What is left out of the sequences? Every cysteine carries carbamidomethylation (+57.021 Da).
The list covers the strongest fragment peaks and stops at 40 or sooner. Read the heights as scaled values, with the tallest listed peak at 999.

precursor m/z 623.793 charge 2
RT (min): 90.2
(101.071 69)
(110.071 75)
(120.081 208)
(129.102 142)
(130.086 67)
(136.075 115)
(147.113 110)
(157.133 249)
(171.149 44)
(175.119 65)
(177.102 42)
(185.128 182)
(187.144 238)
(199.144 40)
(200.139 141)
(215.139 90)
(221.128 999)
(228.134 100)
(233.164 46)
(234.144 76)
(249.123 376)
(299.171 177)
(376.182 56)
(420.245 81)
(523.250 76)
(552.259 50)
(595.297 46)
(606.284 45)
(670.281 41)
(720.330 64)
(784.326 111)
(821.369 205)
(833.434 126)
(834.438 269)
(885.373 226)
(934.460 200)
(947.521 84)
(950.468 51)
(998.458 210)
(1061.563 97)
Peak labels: 147.113 y1 +K | 376.182 y3 +ND | 523.250 y4 +F | 670.281 y5 +M[Oxidation] | 784.326 y6 +N | 885.373 y7 +T | 998.458 y8 +L | 249.123 b2 +TF | 129.102 y1-H2O | 130.086 y1-NH3 | 606.284 y5-CH4SO | 720.330 y6-CH4SO | 934.460 y8-CH4SO | 221.128 a2 | 187.144 LT-CO internal | 215.139 LT internal | 120.081 immonium F
Candidate: TFLTNM[Oxidation]FNDK 0.99
PTMs: oxidation on M6
Formula: C55H83N13O18S
Theoretical neutral mass: 1245.5700 Da
Bonds covered: 7 of 9
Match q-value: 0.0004
Observed mass: 1245.571 Da

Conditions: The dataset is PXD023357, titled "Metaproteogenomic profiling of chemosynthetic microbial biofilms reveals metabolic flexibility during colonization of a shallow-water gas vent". The sample: organism: microbial mat metagenome (Epsilon- and Gammaproteobacteria); material: filamentous microbial biofilm; setting: shallow-water marine gas vent, about 3 m depth; extract: total protein, Laemmli buffer and urea, in-gel trypsin digest; method: label-free nanoLC-MS/MS, C18, Q Exactive HF, data-dependent acquisition. Digestion was done with trypsin.